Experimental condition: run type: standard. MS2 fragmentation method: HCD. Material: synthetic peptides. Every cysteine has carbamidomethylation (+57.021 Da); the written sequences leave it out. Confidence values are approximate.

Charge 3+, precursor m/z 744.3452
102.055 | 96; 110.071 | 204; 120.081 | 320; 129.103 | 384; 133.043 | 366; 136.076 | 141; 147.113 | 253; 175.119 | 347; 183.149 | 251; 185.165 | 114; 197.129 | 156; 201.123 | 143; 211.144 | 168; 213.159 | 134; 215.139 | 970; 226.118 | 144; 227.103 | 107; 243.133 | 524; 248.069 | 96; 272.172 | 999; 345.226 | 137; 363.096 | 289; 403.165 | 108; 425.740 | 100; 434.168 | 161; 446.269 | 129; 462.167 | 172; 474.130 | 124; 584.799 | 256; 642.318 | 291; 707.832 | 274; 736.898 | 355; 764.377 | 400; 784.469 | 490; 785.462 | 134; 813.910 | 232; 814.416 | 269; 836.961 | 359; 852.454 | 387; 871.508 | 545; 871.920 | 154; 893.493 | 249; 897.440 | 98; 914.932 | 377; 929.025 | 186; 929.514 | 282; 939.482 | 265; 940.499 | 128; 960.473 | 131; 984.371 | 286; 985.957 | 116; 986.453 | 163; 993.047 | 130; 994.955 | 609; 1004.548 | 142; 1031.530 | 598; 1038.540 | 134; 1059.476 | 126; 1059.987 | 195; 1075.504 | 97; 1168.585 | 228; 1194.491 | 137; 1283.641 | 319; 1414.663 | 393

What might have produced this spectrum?
LECSDVIMDHCSPQLTGLR [0.99]

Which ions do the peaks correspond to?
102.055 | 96 immonium E; 110.071 | 204 immonium H; 120.081 | 320 unassigned; 129.103 | 384 unassigned; 133.043 | 366 immonium C(cam); 136.076 | 141 unassigned; 147.113 | 253 unassigned; 175.119 | 347 y1; 183.149 | 251 unassigned; 185.165 | 114 int VI-CO; 197.129 | 156 unassigned; 201.123 | 143 unassigned; 211.144 | 168 unassigned; 213.159 | 134 int VI; 215.139 | 970 a2; 226.118 | 144 int PQ; 227.103 | 107 unassigned; 243.133 | 524 b2; 248.069 | 96 int CS; 272.172 | 999 unassigned; 345.226 | 137 y3; 363.096 | 289 int CSD; 403.165 | 108 b3; 425.740 | 100 unassigned; 434.168 | 161 unassigned; 446.269 | 129 y4; 462.167 | 172 int CSDV; 474.130 | 124 unassigned; 584.799 | 256 y10(2+); 642.318 | 291 y11(2+); 707.832 | 274 y12(2+); 736.898 | 355 unassigned; 764.377 | 400 y13(2+); 784.469 | 490 y7; 785.462 | 134 unassigned; 813.910 | 232 y14(2+); 814.416 | 269 y14(2+) isotope; 836.961 | 359 unassigned; 852.454 | 387 unassigned; 871.508 | 545 y8; 871.920 | 154 unassigned; 893.493 | 249 unassigned; 897.440 | 98 unassigned; 914.932 | 377 y16(2+); 929.025 | 186 unassigned; 929.514 | 282 unassigned; 939.482 | 265 unassigned; 940.499 | 128 unassigned; 960.473 | 131 unassigned; 984.371 | 286 unassigned; 985.957 | 116 y17-H2O(2+); 986.453 | 163 y17-NH3(2+); 993.047 | 130 unassigned; 994.955 | 609 y17(2+); 1004.548 | 142 unassigned; 1031.530 | 598 y9; 1038.540 | 134 unassigned; 1059.476 | 126 y18(2+); 1059.987 | 195 y18(2+) isotope; 1075.504 | 97 unassigned; 1168.585 | 228 y10; 1194.491 | 137 unassigned; 1283.641 | 319 unassigned; 1414.663 | 393 y12

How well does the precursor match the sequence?
Calc. m/z 744.3466, error -1.9 ppm.

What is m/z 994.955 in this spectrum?
The signal at m/z 994.955 is annotated y17(2+): the last 17 residues (CSDVIMDHCSPQLTGLR), charge 2+.